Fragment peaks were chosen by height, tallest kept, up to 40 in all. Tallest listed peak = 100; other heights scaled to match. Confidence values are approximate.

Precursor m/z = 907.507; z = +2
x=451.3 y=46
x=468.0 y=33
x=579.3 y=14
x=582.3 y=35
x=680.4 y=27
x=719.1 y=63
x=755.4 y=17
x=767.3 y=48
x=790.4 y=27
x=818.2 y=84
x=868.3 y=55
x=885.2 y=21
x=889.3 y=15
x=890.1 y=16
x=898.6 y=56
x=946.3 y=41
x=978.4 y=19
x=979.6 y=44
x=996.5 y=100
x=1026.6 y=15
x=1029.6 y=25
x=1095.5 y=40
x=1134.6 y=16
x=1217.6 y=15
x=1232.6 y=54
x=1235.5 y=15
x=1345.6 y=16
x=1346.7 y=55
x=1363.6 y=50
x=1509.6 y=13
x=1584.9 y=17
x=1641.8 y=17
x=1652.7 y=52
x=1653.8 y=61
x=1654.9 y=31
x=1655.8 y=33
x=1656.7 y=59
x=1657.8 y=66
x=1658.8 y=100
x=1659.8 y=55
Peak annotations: [(451.3, "y1"), (468.0, "b1"), (579.3, "y2"), (582.3, "b2"), (680.4, "y3"), (719.1, "b3"), (767.3, "y4"), (790.4, "a4"), (818.2, "b4"), (868.3, "y5"), (898.6, "parent-H2O++"), (946.3, "b5"), (978.4, "y6-H2O"), (996.5, "y6"), (1029.6, "b6-H2O"), (1095.5, "y7"), (1134.6, "b7"), (1217.6, "b8-H2O"), (1232.6, "y8"), (1235.5, "b8"), (1345.6, "b9-H2O"), (1346.7, "y9"), (1363.6, "b9")]
Candidates:
1. [iTRAQ8plex]-YNHVQTSTQK[iTRAQ8plex] | 0.99
Theoretical neutral mass: 1812.9944 Da | Matched intensity: 60% | Bond coverage: 9 of 9 | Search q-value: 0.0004 | Stretches of unproven order: none

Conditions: The sample was taken from Saccharomyces cerevisiae. The protein sample was treated with trypsin for digestion. Ion dissociation was performed by CID. Fragment tolerance: 0.5 m/z.